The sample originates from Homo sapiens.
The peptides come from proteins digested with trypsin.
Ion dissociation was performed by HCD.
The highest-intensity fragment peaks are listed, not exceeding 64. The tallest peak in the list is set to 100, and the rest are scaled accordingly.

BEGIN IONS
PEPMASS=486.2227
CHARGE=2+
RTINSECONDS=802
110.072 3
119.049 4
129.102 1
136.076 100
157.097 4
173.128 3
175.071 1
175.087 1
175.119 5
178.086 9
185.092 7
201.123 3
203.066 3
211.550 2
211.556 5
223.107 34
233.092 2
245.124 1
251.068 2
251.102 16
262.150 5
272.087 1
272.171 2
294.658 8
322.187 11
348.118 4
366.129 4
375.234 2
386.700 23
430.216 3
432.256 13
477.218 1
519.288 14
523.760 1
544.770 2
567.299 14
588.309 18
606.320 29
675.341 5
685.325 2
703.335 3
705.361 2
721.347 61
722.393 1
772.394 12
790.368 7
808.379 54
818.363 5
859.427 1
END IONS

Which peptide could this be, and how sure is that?
YSDSSGISR
Estimated probability: 0.99

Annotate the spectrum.
136.076 = imm(Y); 721.347 = y7; 808.379 = y8; 223.107 = a2; 606.320 = y6; 588.309 = y6-H2O; 251.102 = b2; 519.288 = y5; 432.256 = y4; 294.658 = y6-H2O++; 790.368 = y8-H2O; 175.119 = y1; 262.150 = y2; 348.118 = b3-H2O; 366.129 = b3; 203.066 = internal SD; 703.335 = y7-H2O; 201.123 = internal IS; 173.128 = internal IS-CO; 233.092 = b2-H2O; 375.234 = y3; 477.218 = parent-H2O++; 175.071 = internal SS; 245.124 = y2-NH3

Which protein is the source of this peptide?
Zinc finger protein 639 (ZNF639, Q9UID6), residues 18 to 26.

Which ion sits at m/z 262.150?
It is y2 at m/z 262.150: the last 2 residues (SR), charge 1+.